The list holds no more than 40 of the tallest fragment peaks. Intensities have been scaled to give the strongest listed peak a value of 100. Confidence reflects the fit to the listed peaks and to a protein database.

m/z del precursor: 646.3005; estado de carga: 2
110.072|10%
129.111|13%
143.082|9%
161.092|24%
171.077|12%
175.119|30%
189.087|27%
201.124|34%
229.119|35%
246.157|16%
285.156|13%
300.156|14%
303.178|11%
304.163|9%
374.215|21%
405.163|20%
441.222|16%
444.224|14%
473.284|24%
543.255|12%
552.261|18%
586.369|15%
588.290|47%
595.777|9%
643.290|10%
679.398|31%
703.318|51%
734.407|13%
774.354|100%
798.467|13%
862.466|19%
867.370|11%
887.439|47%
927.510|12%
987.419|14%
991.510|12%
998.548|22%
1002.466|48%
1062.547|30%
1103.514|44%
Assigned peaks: {"175.119": "y(1)", "304.163": "y(2)", "441.222": "y(3)", "588.290": "y(4)", "703.318": "y(5)", "774.354": "y(6)", "887.439": "y(7)", "444.224": "y(7)^2", "1002.466": "y(8)", "1103.514": "y(9)", "552.261": "y(9)^2", "595.777": "y(10)^2", "189.087": "b(2)", "405.163": "b(4)", "543.255": "y(9)-H2O^2", "171.077": "b(2)-H2O", "161.092": "a(2)", "201.124": "int. DL-CO", "229.119": "int. DL", "300.156": "int. DLA", "110.072": "H immonium"}
Match: TSTDLADFHER
Confidence: almost certain, 99%
Next best: nothing close
PTMs: none | Formula: C54H82N16O21 | Mass error: +1.9 ppm | Intensity explained: 67% | Bonds covered: 10 of 10 | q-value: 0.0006 | Protein match: Blue-light-activated histidine kinase (cheRf, Q2JZL7) | Residues: 1139-1149

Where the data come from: The analysed material came from Rhizobium etli CFN 42. Cells lysed in urea/CHAPS, reduced, alkylated with IAA, ethanol-precipitated, lysines chemically acetylated, trypsin-digested, SDC removed; nano-LC-MS/MS on Orbitrap, MaxQuant label-free identification. Conditions of this sample: strain: CFN42; material: free-living cells; setting: free-living culture; time: 6 h growth; medium: minimal medium with ammonium chloride and succinate. Protein digestion was performed with trypsin. The fragmentation method was HCD, and the measurements were made on LTQ.